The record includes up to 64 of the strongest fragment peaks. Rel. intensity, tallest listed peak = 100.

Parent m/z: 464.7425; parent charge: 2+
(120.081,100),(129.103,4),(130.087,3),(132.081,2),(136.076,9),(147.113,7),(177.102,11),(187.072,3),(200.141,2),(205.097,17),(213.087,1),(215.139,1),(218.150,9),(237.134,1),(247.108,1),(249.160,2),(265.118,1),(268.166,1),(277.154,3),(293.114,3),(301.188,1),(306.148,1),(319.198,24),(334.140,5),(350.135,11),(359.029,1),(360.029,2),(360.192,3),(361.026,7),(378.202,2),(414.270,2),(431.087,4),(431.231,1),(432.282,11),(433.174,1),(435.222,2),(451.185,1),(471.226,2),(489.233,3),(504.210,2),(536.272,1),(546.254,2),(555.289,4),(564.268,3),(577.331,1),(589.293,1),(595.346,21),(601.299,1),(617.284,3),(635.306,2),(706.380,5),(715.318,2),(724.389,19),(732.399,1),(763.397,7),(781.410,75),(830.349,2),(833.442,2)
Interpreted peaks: 120.08 [imm F]; 781.41 [y7]; 319.20 [y3]; 595.35 [y5]; 724.39 [y6]; 205.10 [b2]; 432.28 [y4]; 350.14 [internal GEY]; 177.10 [a2]; 136.08 [imm Y]; 218.15 [y2]; 147.11 [y1]; 763.40 [y7-H2O]; 334.14 [b3]; 706.38 [y6-H2O]; 129.10 [y1-H2O]; 187.07 [internal GE]; 130.09 [y1-NH3]; 360.19 [internal YLT-H2O]; 293.11 [internal EY]; 277.15 [internal YL]; 378.20 [internal YLT]; 414.27 [y4-H2O]; 249.16 [internal YL-CO]; 200.14 [y2-H2O]; 265.12 [internal EY-CO]; 301.19 [y3-H2O]; 577.33 [y5-H2O]; 215.14 [internal LT]; 306.15 [a3]
Best candidate: FGEYLTAK
How sure: 99%
Alternative assignments: nothing close
Modifications: none
Calculated monoisotopic mass: 927.4702 Da
Explained intensity: 86%
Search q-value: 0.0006
Source protein: Nucleoprotein TPR (LOC113495827, A0A7E5VQQ7)
Residues whose order the peaks leave open: none

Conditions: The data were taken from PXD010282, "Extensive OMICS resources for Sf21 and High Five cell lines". Species in the dataset: Spodoptera frugiperda and Trichoplusia ni. Sample conditions: strain: High Five; material: cells; extract: tryptic peptides, high pH reversed-phase prefractionated; method: MaxQuant Andromeda peak list, HCD FTMS. Digestion: trypsin. Where isotope peaks gave a fragment's charge, it was converted to its singly charged m/z.